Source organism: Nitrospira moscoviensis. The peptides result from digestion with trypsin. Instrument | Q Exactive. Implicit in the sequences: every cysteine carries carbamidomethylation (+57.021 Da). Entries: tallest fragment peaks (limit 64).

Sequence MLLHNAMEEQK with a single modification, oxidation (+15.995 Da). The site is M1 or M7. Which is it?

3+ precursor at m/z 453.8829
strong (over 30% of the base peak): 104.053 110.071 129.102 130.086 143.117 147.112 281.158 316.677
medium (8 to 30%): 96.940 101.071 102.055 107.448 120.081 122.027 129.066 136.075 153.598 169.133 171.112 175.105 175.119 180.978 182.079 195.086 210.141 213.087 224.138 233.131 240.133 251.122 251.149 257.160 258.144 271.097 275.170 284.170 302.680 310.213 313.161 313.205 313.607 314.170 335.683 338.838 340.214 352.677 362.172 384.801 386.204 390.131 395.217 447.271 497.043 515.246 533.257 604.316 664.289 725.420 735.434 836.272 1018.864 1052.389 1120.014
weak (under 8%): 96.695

With the modification on M1 there is a fit to b5^2 at 313.161 and y5 at 664.289; with it on M7 there is not. Result: site M1, M(ox)LLHNAMEEQK.

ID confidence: highly likely
Assigned peaks:
147.112: y1 +K
275.170: y2 +Q
533.257: y4 +EE
664.289: y5 +M
313.161: b5^2
129.102: y1-18
130.086: y1-17
257.160: y2-18
258.144: y2-17
386.204: y3-18
515.246: y4-18
310.213: b3-64
447.271: b4-64
233.131: a2
390.131: int MEE
101.071: immonium Q
102.055: immonium E
104.053: immonium M
110.071: immonium H